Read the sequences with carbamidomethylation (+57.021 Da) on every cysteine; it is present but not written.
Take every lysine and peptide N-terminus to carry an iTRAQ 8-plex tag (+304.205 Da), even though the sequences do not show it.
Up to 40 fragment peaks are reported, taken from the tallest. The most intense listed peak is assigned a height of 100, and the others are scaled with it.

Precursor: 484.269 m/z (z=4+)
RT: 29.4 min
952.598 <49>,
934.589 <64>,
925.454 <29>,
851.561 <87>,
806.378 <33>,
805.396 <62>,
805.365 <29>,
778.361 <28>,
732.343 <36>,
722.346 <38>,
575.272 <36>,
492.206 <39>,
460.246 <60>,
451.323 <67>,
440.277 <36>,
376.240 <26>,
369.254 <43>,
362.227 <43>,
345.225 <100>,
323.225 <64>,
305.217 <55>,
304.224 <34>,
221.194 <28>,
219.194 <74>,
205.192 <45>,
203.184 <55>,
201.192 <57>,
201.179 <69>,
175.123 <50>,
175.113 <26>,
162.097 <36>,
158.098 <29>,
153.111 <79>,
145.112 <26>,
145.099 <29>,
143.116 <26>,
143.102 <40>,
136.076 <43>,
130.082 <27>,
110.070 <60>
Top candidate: KNTIM(ox)FDDIGR
P(correct): 99%
Mods: oxidation on M5
Elemental formula: C70[13C]14H140N22[15N]2O25S
Theoretical neutral mass: 1933.0553 Da
Species: Felis catus
Measured neutral mass: 1933.047 Da
Ion assignments: 345.225 y_3, 369.254 b_1^2, 460.246 y_4, 575.272 y_5, 722.346 y_6, 851.561 b_2, 934.589 b_3-H2O, 952.598 b_3

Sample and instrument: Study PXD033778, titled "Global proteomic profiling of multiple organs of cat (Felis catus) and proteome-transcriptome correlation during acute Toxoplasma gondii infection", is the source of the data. The origin of the sample is Felis catus. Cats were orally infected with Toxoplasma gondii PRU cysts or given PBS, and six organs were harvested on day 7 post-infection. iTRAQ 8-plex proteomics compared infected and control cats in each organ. The sample: time: 7 days post-infection. Proteolytic enzyme: trypsin. The instrument in this experiment was TripleTOF 5600.